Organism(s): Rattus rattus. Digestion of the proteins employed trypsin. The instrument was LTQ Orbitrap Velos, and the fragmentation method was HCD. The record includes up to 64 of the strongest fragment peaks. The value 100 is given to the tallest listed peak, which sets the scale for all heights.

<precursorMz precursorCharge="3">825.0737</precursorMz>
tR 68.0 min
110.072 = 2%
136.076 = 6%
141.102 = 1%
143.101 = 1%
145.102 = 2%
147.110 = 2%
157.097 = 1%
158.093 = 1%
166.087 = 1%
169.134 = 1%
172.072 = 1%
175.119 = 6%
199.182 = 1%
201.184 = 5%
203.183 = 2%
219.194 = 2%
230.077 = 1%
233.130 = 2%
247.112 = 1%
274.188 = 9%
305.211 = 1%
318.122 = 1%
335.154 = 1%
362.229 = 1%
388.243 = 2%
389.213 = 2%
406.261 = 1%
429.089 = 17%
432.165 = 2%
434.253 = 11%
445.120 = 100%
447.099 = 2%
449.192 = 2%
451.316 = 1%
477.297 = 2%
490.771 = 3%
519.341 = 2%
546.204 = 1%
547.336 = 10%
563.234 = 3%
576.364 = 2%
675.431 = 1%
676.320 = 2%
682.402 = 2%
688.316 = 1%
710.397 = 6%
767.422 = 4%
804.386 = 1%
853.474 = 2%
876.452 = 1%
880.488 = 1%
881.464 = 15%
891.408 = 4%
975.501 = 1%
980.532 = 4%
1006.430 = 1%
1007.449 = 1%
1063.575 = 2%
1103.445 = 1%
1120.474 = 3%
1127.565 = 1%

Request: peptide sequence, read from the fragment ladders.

Precursor m/z 825.0737 at 3+ works out to 2472.199 Da neutral mass.

y series, read from the C-terminus, beginning at water plus a proton (19.018):
y1 175.119: +156.101 = R
y2 335.154: +160.035 = C(+57.02)
y3 449.192: +114.038 = N
y4 563.234: +114.042 = N
y5 676.320: +113.086 = L/I
y6 804.386: +128.066 = Q
y7 891.408: +87.022 = S
y8 1006.430: +115.022 = D
y9 1120.474: +114.044 = N
Gap between the last y ion and the whole peptide (MH+): 1352.73 = a gap (residues unknown)

b ladder, read from the N-terminal end, beginning with a proton (1.007):
b1 434.253: +433.246 = E with the terminal +304.21
b2 547.336: +113.083 = L/I
b3 710.397: +163.061 = Y
b4 767.422: +57.025 = G
b5 881.464: +114.042 = N
b6 980.532: +99.068 = V
b7 1127.565: +147.033 = M(+15.99)

Joining the ladders at b 1127.565 and y 1120.474: 226.17 = a gap consistent with L/I + L/I

The steps fix [iTRAQ8plex]-ELYGNVM[Oxidation](226.17 Da)NDSQLNNC[Carbamidomethyl]R, where a mass stands for residues that they leave open. L is written for L/I.

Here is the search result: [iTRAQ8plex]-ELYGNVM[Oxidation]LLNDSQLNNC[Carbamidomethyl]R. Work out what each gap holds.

226.17 = LL (calculated 226.168)
The peptide's calculated mass is 2472.204 Da.

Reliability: 99%
Labelled peaks: 136.076 immonium Y, 158.093 y1-17, 175.119 y1, 305.211 whole tag, 318.122 y2-17, 335.154 y2, 406.261 a1, 432.165 y3-17, 434.253 b1, 449.192 y3, 519.341 a2, 546.204 y4-17, 547.336 b2, 563.234 y4, 676.320 y5, 682.402 a3, 710.397 b3, 767.422 b4, 804.386 y6, 853.474 a5, 881.464 b5, 891.408 y7, 980.532 b6, 1006.430 y8, 1007.449 y8 M+1, 1063.575 b7-64, 1103.445 y9-17, 1120.474 y9, 1127.565 b7